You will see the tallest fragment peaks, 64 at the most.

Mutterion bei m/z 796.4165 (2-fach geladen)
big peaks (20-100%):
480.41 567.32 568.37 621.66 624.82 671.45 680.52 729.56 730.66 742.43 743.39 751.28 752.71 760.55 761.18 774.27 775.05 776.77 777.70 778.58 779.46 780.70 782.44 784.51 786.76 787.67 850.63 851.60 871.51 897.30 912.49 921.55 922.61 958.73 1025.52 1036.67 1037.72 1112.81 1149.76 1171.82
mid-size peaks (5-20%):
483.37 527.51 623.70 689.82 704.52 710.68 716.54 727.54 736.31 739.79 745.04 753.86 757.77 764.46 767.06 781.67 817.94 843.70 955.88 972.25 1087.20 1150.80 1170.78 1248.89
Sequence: ALEEIDAGLLSFE(+57.02)K
Confidence: medium, 70%
Lower-ranked matches: none of these (very low, 30%)
Observed mass: 1590.818 Da
Fragment ions: y3 at 480.41; y4 at 567.32; y4 isotope at 568.37; b6 at 671.45; y5 at 680.52; y12++ at 704.52; b7 at 742.43; b7 isotope at 743.39; y13++ at 761.18; y7 at 850.63; y7 isotope at 851.60; b9 at 912.49; y8 at 921.55; b10 at 1025.52; y9 at 1036.67; y9 isotope at 1037.72; b11 at 1112.81; y10 at 1149.76; y10 isotope at 1150.80

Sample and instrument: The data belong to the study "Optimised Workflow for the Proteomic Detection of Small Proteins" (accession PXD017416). The sample under study is from Bacillus subtilis subsp. subtilis str. 168. The sample: strain: 168 trp+; material: cells (intracellular proteins); extract: Lys-C digest; method: LTQ Orbitrap Elite, CID. Fragment ions were generated by CID. Fragment masses are of low resolution, good to about 0.5 m/z.